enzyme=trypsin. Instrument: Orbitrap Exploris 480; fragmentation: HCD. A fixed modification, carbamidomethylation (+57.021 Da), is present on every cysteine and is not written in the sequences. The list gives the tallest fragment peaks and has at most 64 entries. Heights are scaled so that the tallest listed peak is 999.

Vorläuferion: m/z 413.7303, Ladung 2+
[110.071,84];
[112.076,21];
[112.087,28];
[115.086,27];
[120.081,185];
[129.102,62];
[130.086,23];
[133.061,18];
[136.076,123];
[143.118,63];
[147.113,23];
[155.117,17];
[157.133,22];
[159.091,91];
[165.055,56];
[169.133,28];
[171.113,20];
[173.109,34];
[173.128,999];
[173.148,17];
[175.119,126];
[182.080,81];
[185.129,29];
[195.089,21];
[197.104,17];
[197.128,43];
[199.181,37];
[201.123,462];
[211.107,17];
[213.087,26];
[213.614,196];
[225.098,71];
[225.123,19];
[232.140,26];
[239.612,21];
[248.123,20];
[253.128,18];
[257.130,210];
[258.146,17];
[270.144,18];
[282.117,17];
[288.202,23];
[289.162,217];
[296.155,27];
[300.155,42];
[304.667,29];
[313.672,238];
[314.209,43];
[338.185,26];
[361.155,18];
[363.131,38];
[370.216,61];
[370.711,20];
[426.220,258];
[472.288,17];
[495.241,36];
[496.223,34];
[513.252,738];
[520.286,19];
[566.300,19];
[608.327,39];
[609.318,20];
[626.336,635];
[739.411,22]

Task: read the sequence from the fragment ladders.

The precursor at m/z 413.7303 with charge 2+ has a neutral mass of 825.446 Da.

y ions: C-terminus first, starting mass water plus a proton (19.018):
y1 175.119: +156.101 = R
y2 232.140: +57.021 = G
y3 289.162: +57.022 = G
y4 426.220: +137.058 = H
y5 513.252: +87.032 = S
y6 626.336: +113.084 = L/I
MH+ exceeds the last y ion by 200.12, corresponding to perhaps L/I + S, or T + V (order unknown)

Reading the b ions from the N-terminus, with a proton (1.007) as the start:
b2 201.123: +200.116 = perhaps L/I + S, or T + V (order unknown)
b3 314.209: +113.086 = L/I

What the steps support is <200.116>LSHGGR; they leave the rest open. Leu and Ile weigh the same, so both are written L.

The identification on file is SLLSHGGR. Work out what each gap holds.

200.116 Da is SL, whose residues add up to 200.116.
Its calculated mass is 825.446 Da, and the precursor gives 825.446.

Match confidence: very high
Fragment annotation: 110.07 H immonium | 112.09 R-NH3 immonium | 173.13 a2 | 175.12 y1 | 195.09 int(HG) | 197.10 int(SH-CO) | 201.12 b2 | 213.61 y4 2+ | 225.10 int(SH) | 232.14 y2 | 248.12 y5-H2O 2+ | 257.13 y5 2+ | 282.12 int(SHG) | 289.16 y3 | 304.67 y6-H2O 2+ | 313.67 y6 2+ | 314.21 b3 | 338.19 int(LSH) | 370.22 y7 2+ | 426.22 y4 | 495.24 y5-H2O | 496.22 y5-NH3 | 513.25 y5 | 520.29 b5-H2O | 608.33 y6-H2O | 626.34 y6